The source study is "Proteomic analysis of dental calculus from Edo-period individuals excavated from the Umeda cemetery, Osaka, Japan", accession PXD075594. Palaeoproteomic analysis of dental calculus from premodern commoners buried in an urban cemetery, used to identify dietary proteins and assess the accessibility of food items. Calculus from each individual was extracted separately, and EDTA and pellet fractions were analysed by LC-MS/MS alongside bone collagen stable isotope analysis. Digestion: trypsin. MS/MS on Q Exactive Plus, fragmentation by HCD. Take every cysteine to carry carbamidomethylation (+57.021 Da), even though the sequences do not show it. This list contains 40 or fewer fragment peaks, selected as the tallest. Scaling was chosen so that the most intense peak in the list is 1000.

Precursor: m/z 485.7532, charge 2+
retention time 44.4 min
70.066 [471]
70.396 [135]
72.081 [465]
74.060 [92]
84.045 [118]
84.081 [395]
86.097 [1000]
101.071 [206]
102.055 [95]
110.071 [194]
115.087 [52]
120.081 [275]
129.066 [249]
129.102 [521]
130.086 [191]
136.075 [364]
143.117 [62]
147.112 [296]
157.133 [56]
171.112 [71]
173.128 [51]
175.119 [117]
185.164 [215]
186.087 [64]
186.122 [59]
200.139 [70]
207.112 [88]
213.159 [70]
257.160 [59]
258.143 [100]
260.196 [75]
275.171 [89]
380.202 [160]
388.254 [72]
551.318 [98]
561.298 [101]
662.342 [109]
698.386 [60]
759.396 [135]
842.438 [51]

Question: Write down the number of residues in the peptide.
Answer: 9 residues.

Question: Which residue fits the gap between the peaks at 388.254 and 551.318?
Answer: The observed gap, 163.064, agrees with the residue mass of tyrosine (Y), 163.063.

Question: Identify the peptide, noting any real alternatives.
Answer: AGGSFYLQK
Confidence in the match: 0.99

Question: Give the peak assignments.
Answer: immonium Q-17 (84.045), immonium K-17 (84.081), immonium L/I (86.097), a2 (101.071), immonium F (120.081), b2 (129.066), y1-18 (129.102), y1-17 (130.086), immonium Y (136.075), y1 (147.112), b3 (186.087), y2-18 (257.160), y2-17 (258.143), y2 (275.171), y3 (388.254), y4 (551.318), y5 (698.386), y7 (842.438)

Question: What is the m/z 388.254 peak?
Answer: The ion y3 gives the peak at m/z 388.254; it corresponds to the last 3 residues (LQK), charge 1+.